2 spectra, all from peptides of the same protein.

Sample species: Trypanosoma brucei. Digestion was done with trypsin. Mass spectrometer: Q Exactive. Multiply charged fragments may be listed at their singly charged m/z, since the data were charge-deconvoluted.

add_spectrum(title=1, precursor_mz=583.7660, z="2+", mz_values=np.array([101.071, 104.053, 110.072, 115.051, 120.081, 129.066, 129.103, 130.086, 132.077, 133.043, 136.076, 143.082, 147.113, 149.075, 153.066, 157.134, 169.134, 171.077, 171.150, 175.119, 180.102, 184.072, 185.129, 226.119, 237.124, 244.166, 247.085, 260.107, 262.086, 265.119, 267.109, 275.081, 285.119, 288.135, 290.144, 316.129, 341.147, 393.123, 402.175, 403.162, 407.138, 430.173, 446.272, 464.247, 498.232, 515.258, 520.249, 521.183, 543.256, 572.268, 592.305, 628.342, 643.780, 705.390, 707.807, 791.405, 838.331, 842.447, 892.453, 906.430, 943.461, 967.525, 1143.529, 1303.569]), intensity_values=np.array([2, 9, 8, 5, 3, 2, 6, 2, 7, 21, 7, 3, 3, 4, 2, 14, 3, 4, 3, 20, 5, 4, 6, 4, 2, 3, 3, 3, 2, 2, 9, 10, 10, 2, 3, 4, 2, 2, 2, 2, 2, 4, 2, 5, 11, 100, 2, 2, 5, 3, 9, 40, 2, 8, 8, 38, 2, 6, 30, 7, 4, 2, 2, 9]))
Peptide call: GGC(+57.02)TYLPQDR [0.99]
Explained peaks: imm(Q) at 101.07, b(2) at 115.05, imm(C(cam)) at 133.04, imm(Y) at 136.08, y(1) at 175.12, int. PQ at 226.12, int. TY-CO at 237.12, a(3) at 247.09, int. C(+57.02)T at 262.09, int. TY at 265.12, b(3) at 275.08, y(2) at 290.14, int. PQD at 341.15, y(4)-NH3 at 498.23, y(4) at 515.26, b(5)-H2O at 521.18, y(5) at 628.34, y(6) at 791.41, y(7) at 892.45

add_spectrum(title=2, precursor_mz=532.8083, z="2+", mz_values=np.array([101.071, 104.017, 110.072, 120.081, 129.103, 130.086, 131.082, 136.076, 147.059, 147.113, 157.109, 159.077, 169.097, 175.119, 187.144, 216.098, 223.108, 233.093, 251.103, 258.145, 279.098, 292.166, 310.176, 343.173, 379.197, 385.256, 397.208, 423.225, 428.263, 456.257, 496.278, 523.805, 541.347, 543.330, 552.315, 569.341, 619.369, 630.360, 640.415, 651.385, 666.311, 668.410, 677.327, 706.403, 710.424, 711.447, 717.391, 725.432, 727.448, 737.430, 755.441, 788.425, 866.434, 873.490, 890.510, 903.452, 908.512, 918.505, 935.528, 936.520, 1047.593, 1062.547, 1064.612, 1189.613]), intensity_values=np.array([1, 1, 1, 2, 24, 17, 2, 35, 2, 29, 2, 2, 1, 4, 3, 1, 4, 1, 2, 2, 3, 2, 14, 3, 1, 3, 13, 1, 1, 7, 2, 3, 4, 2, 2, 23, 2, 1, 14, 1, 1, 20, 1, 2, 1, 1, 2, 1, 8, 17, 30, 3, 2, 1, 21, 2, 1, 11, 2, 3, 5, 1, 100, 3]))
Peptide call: RGEILVSYK [0.99]
Explained peaks: y(1)-H2O at 129.10, y(1)-NH3 at 130.09, imm(Y) at 136.08, y(1) at 147.11, int. SY-CO at 223.11, int. SY-H2O at 233.09, int. SY at 251.10, y(2)-H2O at 292.17, y(2) at 310.18, b(3) at 343.17, y(3)-H2O at 379.20, y(3) at 397.21, a(4) at 428.26, b(4) at 456.26, y(4) at 496.28, precursor-H2O²⁺ at 523.81, a(5) at 541.35, b(5)-NH3 at 552.32, b(5) at 569.34, a(6) at 640.42, b(6)-NH3 at 651.39, b(6) at 668.41, a(7) at 727.45, b(7)-H2O at 737.43, b(7) at 755.44, a(8) at 890.51, y(8) at 908.51, b(8) at 918.51, precursor at 1064.61

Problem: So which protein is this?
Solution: C2 domain-containing protein (Tb07.28B13.500, Q57WH0).

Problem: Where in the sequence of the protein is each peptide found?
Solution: GGCTYLPQDR (336-345), RGEILVSYK (562-570).

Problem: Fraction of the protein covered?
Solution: 2%, that is 19 of 1241 residues.